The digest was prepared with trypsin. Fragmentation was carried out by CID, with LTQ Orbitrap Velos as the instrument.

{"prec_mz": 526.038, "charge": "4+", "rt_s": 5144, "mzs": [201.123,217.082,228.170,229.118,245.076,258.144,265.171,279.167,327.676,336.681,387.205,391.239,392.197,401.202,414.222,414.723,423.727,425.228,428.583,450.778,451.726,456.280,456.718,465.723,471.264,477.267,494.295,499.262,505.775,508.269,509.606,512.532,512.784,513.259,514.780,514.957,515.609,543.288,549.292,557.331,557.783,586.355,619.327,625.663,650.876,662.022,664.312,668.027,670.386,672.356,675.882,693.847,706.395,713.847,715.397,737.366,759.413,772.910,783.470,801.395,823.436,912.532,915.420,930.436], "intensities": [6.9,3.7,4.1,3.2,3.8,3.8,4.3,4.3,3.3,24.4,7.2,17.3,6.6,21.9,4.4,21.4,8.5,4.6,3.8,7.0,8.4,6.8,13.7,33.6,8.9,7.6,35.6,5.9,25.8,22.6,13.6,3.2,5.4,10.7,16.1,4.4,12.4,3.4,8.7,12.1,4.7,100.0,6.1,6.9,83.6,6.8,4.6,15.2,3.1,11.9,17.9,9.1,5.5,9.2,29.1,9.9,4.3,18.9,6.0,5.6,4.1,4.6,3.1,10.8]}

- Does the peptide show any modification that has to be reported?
  No.

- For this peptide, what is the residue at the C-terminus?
  That is lysine (K).

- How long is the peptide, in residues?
  The peptide is 18 residues long.

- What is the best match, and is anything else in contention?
    VKDLTDEEIASLRELIEK: 0.99

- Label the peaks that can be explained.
  internal SL 201.123
internal TD 217.082
b2 228.170
internal DL 229.118
internal DE 245.076
y2-H2O 258.144
b5 2+ 279.167
b6-H2O 2+ 327.676
b6 2+ 336.681
y10 3+ 391.239
b7-H2O 2+ 392.197
b7 2+ 401.202
y7 2+ 450.778
b4 456.280
b8-H2O 2+ 456.718
b8 2+ 465.723
y12 3+ 477.267
y8 2+ 494.295
b9-H2O 2+ 513.259
y13 3+ 515.609
y14 3+ 549.292
b5 557.331
b10 2+ 557.783
y10 2+ 586.355
y11 2+ 650.876
y17 3+ 668.027
b6 672.356
y12-H2O 2+ 706.395
y12 2+ 715.397
y13 2+ 772.910
b7 801.395
y14 2+ 823.436
b8 930.436

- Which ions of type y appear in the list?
  y7, y8, y10, y11, y12, y13, y14 and y17.

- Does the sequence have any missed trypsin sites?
  It contains 2, located after K2 and R13.